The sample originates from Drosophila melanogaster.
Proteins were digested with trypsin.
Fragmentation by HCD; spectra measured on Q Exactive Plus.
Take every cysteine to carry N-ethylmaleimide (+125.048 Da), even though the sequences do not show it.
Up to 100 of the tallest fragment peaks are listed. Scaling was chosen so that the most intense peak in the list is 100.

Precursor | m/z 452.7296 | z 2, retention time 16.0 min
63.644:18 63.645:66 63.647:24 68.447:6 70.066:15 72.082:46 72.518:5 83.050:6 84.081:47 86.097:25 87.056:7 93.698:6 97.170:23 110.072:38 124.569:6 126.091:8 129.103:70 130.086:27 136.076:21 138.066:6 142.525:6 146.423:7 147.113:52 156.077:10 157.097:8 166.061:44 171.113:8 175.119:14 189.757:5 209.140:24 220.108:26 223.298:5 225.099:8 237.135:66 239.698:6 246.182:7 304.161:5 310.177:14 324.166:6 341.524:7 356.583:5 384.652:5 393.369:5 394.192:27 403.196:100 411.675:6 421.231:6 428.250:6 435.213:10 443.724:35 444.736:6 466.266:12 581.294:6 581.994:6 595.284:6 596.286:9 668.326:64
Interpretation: VHSN[Deamidated]GVYK (99%)
Modified residues: deamidation on N4
Formula: C40H61N11O13
Error: -0.4 ppm
Explained intensity: 61%
Bond coverage: 6 of 7
From protein: E3 ubiquitin-protein ligase listerin (Ltn1, Q9VW09)
Protein's organism: Drosophila melanogaster
Neutral mass: 903.445 Da
Order taken from the database: G5-V6
Ion assignments:
72.082: immonium V
84.081: immonium K-NH3
110.072: immonium H
129.103: y1-H2O
130.086: y1-NH3
136.076: immonium Y
147.113: y1
157.097: int. GV
209.140: a2
225.099: int. HS
237.135: b2
310.177: y2
324.166: b3
394.192: y7-H2O^2
403.196: y7^2
443.724: precursor-H2O^2
466.266: y4
581.294: y5
595.284: b6
668.326: y6